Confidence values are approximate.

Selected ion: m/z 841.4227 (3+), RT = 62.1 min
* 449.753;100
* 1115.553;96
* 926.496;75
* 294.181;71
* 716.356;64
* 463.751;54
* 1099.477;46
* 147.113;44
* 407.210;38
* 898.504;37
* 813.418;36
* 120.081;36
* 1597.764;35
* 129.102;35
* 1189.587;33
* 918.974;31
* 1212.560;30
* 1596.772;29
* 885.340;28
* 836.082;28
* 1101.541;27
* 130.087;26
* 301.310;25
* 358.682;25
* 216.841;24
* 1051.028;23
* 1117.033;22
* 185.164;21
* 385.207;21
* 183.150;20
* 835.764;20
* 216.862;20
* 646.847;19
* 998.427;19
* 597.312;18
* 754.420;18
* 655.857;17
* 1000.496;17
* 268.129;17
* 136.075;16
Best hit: VHARDHPIPSTVITISEEYDDK [0.90]
Modifications: none
Chemical formula: C110H172N30O38
Precursor mass error: +0.6 ppm
Cleavages seen: 8 of 21
Taxon: Mus musculus
Observed mass: 2521.246 Da
Marked peaks: 129.102 is y1-H2O+ | 130.087 is y1-NH3+ | 136.075 is imm. Y | 147.113 is y1+ | 358.682 is b6++ | 385.207 is PSTV internal | 407.210 is b7++ | 463.751 is b8++ | 597.312 is b11-H2O++ | 646.847 is b12-H2O++ | 655.857 is b12++ | 716.356 is b6+ | 813.418 is b7+ | 885.340 is y7+ | 898.504 is a8+ | 918.974 is b17-NH3++ | 926.496 is b8+ | 998.427 is y8+ | 1099.477 is y9+ | 1212.560 is y10+ | 1596.772 is y14+ | 1597.764 is y14+ isotope

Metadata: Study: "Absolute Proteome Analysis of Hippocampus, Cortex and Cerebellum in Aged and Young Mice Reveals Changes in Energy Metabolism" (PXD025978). Sample organism: Mus musculus. Protein digestion was performed with trypsin. Precursors were fragmented using HCD; instrument: Q Exactive HF.